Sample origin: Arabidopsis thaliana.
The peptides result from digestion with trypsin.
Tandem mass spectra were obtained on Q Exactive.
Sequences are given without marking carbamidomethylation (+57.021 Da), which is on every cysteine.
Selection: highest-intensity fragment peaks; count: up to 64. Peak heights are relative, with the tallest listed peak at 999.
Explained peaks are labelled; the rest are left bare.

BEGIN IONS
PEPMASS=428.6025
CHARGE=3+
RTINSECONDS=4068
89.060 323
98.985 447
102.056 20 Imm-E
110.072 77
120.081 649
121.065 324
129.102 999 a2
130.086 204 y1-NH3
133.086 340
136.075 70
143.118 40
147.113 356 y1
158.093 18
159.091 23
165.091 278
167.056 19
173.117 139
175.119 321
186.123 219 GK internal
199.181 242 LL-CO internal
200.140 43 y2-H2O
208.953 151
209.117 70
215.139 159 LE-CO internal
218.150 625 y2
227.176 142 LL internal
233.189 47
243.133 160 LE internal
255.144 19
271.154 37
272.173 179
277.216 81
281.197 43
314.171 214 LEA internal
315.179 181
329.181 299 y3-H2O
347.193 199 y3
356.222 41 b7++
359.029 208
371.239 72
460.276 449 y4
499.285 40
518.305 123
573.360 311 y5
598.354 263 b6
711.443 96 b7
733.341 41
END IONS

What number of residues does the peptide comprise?
A total of 12 residues.

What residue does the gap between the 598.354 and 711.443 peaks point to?
gap=113.089; residue=leucine or isoleucine (L/I); residue mass=113.084

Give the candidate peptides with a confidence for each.
VGKLEALLLEAK (very strong)

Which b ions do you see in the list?
b6 and b7.

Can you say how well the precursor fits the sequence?
From the calculated m/z, 428.6026, an error of -0.3 ppm follows.